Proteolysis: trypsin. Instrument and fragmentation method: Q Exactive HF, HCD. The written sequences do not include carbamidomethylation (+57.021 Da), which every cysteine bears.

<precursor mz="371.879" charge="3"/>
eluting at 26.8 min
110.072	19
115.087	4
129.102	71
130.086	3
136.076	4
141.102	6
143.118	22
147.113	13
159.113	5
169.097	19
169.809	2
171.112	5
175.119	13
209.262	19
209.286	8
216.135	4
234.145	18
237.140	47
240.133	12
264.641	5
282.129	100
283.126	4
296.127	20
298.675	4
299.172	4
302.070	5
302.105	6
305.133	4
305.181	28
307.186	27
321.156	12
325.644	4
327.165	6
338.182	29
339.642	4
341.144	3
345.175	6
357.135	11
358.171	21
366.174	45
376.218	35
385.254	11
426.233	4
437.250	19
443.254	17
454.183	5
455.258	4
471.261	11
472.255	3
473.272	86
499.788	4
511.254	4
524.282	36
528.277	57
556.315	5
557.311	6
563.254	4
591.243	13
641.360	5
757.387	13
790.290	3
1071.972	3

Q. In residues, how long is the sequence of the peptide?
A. 11 residues in total.

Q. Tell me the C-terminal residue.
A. It is lysine (K).

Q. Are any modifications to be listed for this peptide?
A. No modification to report.

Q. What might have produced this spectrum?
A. AVKNDLPAASK (confident, 99%)

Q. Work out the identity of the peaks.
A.
ion	m/z
y5+	473.272
y1-H2O+	129.102
b5+	528.277
y5++	237.140
y4+	376.218
y3+	305.181
a2+	143.118
internal KND	358.171
y2+	234.145
y1+	147.113
internal PAA	240.133
b3-H2O++	141.102
internal PAAS	327.165
b6+	641.360
b5++	264.641
b2+	171.112
y2-H2O+	216.135
y5-H2O+	455.258
b5-NH3+	511.254
y1-NH3+	130.086

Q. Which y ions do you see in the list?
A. y1, y2, y3, y4 and y5.

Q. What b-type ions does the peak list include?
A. b2, b5 and b6.